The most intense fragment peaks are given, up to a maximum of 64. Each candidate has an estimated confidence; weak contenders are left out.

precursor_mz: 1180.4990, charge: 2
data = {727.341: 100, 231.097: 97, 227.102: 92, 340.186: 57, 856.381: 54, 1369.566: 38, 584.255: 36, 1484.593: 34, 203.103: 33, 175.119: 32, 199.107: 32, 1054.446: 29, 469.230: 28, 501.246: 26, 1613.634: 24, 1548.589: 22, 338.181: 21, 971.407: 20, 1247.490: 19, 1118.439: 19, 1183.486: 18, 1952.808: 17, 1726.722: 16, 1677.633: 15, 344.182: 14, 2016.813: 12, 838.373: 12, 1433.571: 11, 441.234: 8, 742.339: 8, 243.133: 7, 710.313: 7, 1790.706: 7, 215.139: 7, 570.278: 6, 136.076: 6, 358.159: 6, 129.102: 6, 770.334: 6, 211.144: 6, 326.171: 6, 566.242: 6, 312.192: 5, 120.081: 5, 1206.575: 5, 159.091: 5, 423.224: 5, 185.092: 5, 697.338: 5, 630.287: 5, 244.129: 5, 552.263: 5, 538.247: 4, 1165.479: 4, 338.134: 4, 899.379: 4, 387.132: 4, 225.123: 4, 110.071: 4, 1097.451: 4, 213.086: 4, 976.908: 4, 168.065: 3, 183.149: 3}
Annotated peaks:
- 727.341: y(5)
- 231.097: b(2)
- 227.102: PE internal
- 340.186: ELP internal
- 856.381: y(6)
- 1369.566: y(10)-CH4SO
- 584.255: PELED internal
- 1484.593: y(11)-CH4SO
- 203.103: a(2)
- 175.119: y(1)
- 199.107: PE-CO internal
- 1054.446: y(8)-CH4SO
- 469.230: ELPE internal
- 501.246: y(3)
- 1613.634: y(12)-CH4SO
- 1548.589: y(11)
- 338.181: y(2)
- 971.407: y(7)
- 1247.490: y(9)
- 1118.439: y(8)
- 1183.486: y(9)-CH4SO
- 1952.808: y(15)-CH4SO
- 1726.722: y(13)-CH4SO
- 1677.633: y(12)
- 344.182: b(3)
- 2016.813: y(15)
- 838.373: y(6)-H2O
- 1433.571: y(10)
- 441.234: b(4)
- 243.133: EL internal
- 710.313: y(5)-NH3
- 1790.706: y(13)
- 215.139: EL-CO internal
- 570.278: b(5)
- 136.076: immonium Y
- 358.159: LED internal
- 770.334: PELEDW internal
- 211.144: LP internal
- 326.171: b(3)-H2O
- 159.091: immonium W
- 423.224: b(4)-H2O
- 630.287: y(4)
- 552.263: b(5)-H2O
- 225.123: EL-H2O internal
- 213.086: b(2)-H2O
- 183.149: LP-CO internal
Possible identities:
  TELPELEDWEM[+15.9949]DEPEYYR (confidence 99%)
Modified residues: oxidation on M11 | Precursor error: -0.2 ppm | Share of listed intensity explained: 92% | Bond coverage: 16 of 17 | Residues whose order the peaks leave open: T1-E2

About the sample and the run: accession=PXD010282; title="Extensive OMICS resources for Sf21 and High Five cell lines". Species in the dataset: Spodoptera frugiperda and Trichoplusia ni. The protein sample was treated with trypsin for digestion. Multiply charged fragments may be listed at their singly charged m/z, since the data were charge-deconvoluted.